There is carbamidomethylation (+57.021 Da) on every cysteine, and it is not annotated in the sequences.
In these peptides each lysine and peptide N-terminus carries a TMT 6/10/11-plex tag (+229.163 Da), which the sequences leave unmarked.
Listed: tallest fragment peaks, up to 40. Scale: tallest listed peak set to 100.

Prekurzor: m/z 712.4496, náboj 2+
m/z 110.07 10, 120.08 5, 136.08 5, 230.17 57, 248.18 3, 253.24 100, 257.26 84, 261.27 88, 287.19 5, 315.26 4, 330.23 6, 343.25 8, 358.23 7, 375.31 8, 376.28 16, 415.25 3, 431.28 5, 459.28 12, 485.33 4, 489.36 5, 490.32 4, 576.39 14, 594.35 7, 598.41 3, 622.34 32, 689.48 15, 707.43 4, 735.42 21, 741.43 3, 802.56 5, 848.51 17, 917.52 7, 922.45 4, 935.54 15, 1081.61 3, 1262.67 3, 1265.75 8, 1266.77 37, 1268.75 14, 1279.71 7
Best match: GATYILSIK
Conf.: high
Could also be: none
Modifications: only the fixed ones
Precursor mass error: -0.4 ppm
Backbone bonds with an ion: 8 of 8
Organism: Mytilus galloprovincialis
Observed mass: 1422.885 Da
Order taken from the database: none
What each peak is:
tag ion	230.17
b4	622.34
b5	735.42
b6	848.51
y1	376.28
y4	689.48
b7	935.54
y3	576.39
b3	459.28
a4	594.35
b2	358.23
b7-H2O	917.52
a2	330.23
y5	802.56
imm Y	136.08
b1	287.19
a3	431.28
y2	489.36
a5	707.43

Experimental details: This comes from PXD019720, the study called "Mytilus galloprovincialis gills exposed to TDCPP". Taxonomy: Mytilus galloprovincialis. Sample conditions: run type: fraction series; material: gills; mixed conditions: control, solvent control (acetone) and TDCPP 10 µg/L at 7 and 28 days; extract: high pH reversed-phase peptide fraction; fraction: fraction 7. Proteolytic enzyme: trypsin. Data acquired on LTQ Orbitrap Elite.